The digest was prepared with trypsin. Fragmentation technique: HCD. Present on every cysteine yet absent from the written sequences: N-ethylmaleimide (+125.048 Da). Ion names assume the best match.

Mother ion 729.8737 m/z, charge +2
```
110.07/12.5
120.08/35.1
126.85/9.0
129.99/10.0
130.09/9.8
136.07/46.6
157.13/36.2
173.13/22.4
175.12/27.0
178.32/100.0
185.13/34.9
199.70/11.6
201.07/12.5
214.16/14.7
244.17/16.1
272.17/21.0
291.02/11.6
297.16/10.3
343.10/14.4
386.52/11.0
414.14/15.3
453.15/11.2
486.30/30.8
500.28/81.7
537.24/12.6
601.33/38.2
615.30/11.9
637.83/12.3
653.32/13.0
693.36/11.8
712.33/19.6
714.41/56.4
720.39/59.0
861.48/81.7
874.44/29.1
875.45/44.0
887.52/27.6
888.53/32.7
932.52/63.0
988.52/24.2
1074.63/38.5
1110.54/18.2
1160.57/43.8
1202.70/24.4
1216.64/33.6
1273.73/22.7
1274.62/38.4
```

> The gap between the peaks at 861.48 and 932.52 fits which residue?
Subtraction gives 71.04, which matches the residue mass of alanine (A) (71.04).

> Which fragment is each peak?
175.12 is y1 | 272.17 is y2 | 486.30 is y4 | 601.33 is y5 | 714.41 is y6 | 861.48 is y7 | 932.52 is y8 | 1160.57 is y9 | 1274.62 is y10 | 185.13 is b2 | 157.13 is a2 | 414.14 is internal ANC | 120.08 is imm(F)

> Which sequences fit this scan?
LANCAFIDTLPR - 99%

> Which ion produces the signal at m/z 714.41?
m/z 714.41 = y6; the last 6 residues (IDTLPR), charge 1+.

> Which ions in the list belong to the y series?
y1, y2, y4, y5, y6, y7, y8, y9 and y10.

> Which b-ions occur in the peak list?
b2.

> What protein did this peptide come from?
BY PROTMAP: gi|472587257|gb|EMS24756.1| ABC transporter [Rhodosporidium toruloides NP11] gi|647401184|emb|CDR47255.1| RHTO0S14e01134g1_1 [Rhodosporidium toruloides] (FGENESH: predicted gene_2.547, A0A0K3CA36, Rhodotorula toruloides), residues 613 to 624 (shared; other genes: 1).